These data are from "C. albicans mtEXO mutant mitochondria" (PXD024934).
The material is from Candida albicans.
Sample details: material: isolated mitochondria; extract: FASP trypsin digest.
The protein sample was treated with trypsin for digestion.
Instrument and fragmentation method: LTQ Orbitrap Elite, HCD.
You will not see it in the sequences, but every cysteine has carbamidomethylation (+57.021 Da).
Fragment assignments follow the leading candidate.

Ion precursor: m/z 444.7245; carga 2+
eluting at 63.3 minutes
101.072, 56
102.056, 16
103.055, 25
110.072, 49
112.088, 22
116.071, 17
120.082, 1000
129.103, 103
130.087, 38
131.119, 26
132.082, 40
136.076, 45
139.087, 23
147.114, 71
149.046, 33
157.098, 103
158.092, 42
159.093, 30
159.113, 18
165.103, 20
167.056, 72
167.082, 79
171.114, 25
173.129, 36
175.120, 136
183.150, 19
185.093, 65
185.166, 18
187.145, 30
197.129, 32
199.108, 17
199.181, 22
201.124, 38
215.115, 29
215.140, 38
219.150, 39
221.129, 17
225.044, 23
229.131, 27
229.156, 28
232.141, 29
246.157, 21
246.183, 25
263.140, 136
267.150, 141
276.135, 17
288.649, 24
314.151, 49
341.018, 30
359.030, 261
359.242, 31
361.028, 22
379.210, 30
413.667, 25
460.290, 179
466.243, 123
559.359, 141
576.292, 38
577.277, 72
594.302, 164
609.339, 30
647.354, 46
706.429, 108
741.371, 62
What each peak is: 120.082 (imm. F), 594.302 (y5), 267.150 (a2), 175.120 (y1), 466.243 (y4), 577.277 (y5-NH3), 741.371 (y6), 101.072 (imm. Q), 158.092 (y1-NH3), 576.292 (y5-H2O), 379.210 (y3), 215.115 (y2-NH3), 232.141 (y2), 288.649 (y5-H2O++), 112.088 (imm. R-NH3), 276.135 (int. FQ)
Call: FFQSFGR, very strong, 99%
Mods: none | Calculated monoisotopic mass: 887.4290 Da | Mass error: +6.1 ppm | Matched intensity: 45% | Cleavages seen: 6 of 6 | Observed mass: 887.434 Da | Residues whose order the peaks leave open: none